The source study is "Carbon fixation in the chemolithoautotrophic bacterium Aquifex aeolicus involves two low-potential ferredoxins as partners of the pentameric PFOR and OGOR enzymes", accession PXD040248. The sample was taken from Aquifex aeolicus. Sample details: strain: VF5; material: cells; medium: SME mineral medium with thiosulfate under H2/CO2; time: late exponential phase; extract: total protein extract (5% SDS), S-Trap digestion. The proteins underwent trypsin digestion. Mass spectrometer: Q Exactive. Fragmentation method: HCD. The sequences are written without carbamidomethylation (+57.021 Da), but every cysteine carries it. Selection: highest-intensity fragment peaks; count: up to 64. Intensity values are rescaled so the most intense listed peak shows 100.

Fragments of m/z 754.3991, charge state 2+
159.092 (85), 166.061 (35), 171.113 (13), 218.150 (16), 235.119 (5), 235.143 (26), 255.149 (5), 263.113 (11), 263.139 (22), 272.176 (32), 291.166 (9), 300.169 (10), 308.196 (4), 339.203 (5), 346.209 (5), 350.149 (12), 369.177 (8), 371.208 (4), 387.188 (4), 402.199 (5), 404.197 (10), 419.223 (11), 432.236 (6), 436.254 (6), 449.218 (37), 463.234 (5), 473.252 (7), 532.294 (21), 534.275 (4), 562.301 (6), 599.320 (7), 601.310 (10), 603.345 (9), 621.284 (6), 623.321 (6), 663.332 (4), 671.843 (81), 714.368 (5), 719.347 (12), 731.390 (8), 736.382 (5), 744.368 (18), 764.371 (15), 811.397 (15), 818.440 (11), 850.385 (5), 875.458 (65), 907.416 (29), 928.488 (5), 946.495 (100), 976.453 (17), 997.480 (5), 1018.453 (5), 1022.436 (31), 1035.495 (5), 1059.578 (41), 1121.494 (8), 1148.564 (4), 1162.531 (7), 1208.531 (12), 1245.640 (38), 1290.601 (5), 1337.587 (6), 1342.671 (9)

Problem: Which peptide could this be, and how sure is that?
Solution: VYWIAGSQALQGSK
Certainty: 0.99
Also possible: none

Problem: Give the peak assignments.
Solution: 159.09 imm W | 235.14 a2 | 263.14 b2 | 272.18 internal-WI-CO | 291.17 y3 | 300.17 internal-WI | 350.15 internal-YW | 371.21 internal-WIA | 402.20 y4-NH3 | 419.22 y4 | 449.22 b3 | 463.23 internal-YWI | 562.30 b4 | 603.35 y6 | 818.44 y8 | 875.46 y9 | 928.49 y10-H2O | 946.50 y10 | 1059.58 y11

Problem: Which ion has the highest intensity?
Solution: The peak at m/z 946.495 belongs to y10, i.e. the last 10 residues (AGSQALQGSK), charge 1+.

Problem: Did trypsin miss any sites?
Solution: None were missed.

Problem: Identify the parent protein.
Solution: Type 2 topoisomerase subunit A (gyrA, O67108), residues 540 to 553.

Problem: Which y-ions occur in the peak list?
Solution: y3, y4, y6, y8, y9, y10 and y11.